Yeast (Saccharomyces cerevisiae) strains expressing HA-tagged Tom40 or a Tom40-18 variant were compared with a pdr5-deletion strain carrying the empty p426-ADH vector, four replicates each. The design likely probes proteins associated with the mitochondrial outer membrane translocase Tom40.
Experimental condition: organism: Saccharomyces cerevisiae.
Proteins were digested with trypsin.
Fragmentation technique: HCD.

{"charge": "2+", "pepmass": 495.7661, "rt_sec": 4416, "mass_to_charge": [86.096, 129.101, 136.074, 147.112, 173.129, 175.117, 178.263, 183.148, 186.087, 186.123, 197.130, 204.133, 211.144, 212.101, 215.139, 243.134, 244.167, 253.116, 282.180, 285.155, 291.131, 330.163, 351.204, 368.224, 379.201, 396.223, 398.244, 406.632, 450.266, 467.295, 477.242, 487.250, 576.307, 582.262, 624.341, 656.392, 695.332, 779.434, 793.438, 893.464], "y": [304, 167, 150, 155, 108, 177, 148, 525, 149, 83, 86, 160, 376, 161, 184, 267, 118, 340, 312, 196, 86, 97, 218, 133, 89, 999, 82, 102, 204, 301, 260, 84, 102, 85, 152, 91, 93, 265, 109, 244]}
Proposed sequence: PNSELVFGK
How sure: secure, 99%
Not ruled out: none close
Mods: none
Chemical formula: C45H71N11O14
Precursor error: -0.6 ppm
Explained intensity: 31%
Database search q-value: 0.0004
Observed mass: 989.518 Da
Order taken from the database: S3-E4
Fragment ions: [(147.112, "y(1)"), (204.133, "y(2)"), (351.204, "y(3)"), (450.266, "y(4)"), (282.180, "y(5) 2+"), (779.434, "y(7)"), (893.464, "y(8)"), (212.101, "b(2)"), (129.101, "y(1)-H2O"), (186.123, "y(2)-H2O"), (487.250, "precursor-NH3 2+"), (330.163, "int(SEL)"), (86.096, "imm. L/I")]